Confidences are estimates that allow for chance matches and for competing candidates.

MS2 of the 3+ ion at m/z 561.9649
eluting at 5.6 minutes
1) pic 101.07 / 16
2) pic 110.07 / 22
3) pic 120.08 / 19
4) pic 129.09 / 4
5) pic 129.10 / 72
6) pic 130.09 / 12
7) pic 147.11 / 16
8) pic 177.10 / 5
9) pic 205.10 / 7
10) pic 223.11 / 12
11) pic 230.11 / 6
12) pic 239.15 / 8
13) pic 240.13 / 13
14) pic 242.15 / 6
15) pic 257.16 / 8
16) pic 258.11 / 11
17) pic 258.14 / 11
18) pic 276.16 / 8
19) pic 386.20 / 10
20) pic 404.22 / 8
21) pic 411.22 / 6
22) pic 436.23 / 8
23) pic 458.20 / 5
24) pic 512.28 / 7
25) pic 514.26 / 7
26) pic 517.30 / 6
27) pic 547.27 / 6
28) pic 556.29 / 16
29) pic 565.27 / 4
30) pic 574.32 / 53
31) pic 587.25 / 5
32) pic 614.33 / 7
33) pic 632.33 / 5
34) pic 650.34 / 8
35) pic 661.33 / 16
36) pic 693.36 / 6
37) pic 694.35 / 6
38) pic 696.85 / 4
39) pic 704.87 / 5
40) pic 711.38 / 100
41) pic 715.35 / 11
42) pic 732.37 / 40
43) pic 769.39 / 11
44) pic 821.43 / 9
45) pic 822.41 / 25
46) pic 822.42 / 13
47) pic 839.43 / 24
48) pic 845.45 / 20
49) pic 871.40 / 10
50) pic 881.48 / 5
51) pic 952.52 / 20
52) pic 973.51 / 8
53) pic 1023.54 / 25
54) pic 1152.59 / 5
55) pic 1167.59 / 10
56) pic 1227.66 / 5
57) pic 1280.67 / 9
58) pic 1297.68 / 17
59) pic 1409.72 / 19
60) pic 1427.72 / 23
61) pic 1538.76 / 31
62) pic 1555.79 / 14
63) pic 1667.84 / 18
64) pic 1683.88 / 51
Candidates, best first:
1. KQEAGFALQHGLQEK [confident]
Mods: none
Formula: C74H118N22O23
Theoretical neutral mass: 1682.8740 Da
Mass error: -0.7 ppm
Precursor neutral mass: 1682.873 Da
Peaks accounted for:
ion	m/z
imm Q	101.07
imm H	110.07
b2-H2O^2+	120.08
y1-H2O	129.10
y1-NH3	130.09
y1	147.11
internal GF-CO	177.10
internal GF	205.10
internal QE-CO	230.11
b2-H2O	239.15
b2-NH3	240.13
internal LQ	242.15
b2	257.16
internal QE	258.11
y2-H2O	258.14
y2	276.16
b3	386.20
y3	404.22
y7-H2O^2+	411.22
internal LQHG	436.23
y9^2+	512.28
b5	514.26
y4	517.30
b10-NH3^2+	547.27
precursor-NH3^3+	556.29
y5	574.32
y11^2+	614.33
b12-NH3^2+	632.33
b6	661.33
y6-H2O	693.36
y6-NH3	694.35
b13^2+	704.87
y6	711.38
b7-NH3	715.35
b7	732.37
b14^2+	769.39
y7-H2O	821.43
y7-NH3	822.41
y7	839.43
b8	845.45
y8	952.52
b9	973.51
b11	1167.59
y11	1227.66
b12	1280.67
y13-H2O	1409.72
y13	1427.72
y14-NH3	1538.76
y14	1555.79
precursor	1683.88

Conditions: Digestion protease: trypsin. The mass spectrometer used for acquisition was Orbitrap Fusion Lumos.